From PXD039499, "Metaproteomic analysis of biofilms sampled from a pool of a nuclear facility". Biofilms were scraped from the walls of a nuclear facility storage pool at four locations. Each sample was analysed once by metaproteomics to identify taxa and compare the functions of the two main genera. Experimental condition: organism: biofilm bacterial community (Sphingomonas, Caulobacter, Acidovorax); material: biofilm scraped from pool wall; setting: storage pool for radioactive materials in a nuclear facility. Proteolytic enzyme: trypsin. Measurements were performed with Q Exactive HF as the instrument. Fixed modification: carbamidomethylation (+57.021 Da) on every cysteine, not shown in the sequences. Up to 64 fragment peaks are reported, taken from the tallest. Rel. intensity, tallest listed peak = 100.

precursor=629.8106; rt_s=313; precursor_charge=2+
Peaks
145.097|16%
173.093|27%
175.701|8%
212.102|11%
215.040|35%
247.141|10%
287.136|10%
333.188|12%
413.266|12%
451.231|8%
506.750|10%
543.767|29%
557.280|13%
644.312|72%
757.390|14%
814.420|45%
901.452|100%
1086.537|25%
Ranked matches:
1. ATGQSGISSHGTR [0.99]
Modified residues: none | Monoisotopic mass: 1257.6062 Da | Mass error: +0.4 ppm | Matched intensity: 86% | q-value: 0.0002 | Neutral mass: 1257.607 Da | Stretches of unproven order: A1-T2, G3-Q4, S9-H10, G11-R13
Ions assigned: a2 = 145.097; b2 = 173.093; b3-H2O = 212.102; int. TGQ = 287.136; y3 = 333.188; y9(2+) = 451.231; y10-NH3(2+) = 506.750; y11(2+) = 543.767; y5 = 557.280; y6 = 644.312; y7 = 757.390; y8 = 814.420; y9 = 901.452; y11 = 1086.537